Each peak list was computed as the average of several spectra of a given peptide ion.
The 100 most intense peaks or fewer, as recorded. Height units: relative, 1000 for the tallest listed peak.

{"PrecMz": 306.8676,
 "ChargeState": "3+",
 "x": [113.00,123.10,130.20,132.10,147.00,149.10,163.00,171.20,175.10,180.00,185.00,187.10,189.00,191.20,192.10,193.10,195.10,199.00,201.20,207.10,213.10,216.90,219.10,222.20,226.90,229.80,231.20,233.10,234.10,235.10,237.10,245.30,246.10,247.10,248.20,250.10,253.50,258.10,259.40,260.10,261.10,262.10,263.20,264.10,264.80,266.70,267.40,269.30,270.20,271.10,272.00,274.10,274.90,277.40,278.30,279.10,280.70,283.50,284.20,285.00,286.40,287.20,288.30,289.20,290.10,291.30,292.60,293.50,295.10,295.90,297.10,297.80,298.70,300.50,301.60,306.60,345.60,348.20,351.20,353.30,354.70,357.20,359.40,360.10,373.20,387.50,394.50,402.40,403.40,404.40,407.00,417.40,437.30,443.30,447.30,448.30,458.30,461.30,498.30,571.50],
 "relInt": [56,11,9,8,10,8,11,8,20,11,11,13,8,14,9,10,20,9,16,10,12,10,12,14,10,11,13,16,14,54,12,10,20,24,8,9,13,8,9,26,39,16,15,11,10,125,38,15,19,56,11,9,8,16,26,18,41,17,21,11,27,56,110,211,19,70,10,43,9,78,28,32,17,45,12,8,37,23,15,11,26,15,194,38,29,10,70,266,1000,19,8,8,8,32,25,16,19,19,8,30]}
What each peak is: y1 = 175.10 | y2 = 288.30 | y3 = 359.40 | y5 = 571.50 | y5++ = 286.40 | y7++ = 403.40 | b3 = 348.20
Proposed peptide: LPHLVAIR
Conf.: very strong
PTMs: none | Formula: C43H75N13O9 | Share of listed intensity explained: 37% | Cleavages seen: 5 of 7 | Order taken from the database: P2-H3, L4-V5

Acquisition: The sample was sourced from Schizosaccharomyces pombe. Spectra were acquired by CID fragmentation. Expect fragment mass errors of up to 0.5 m/z.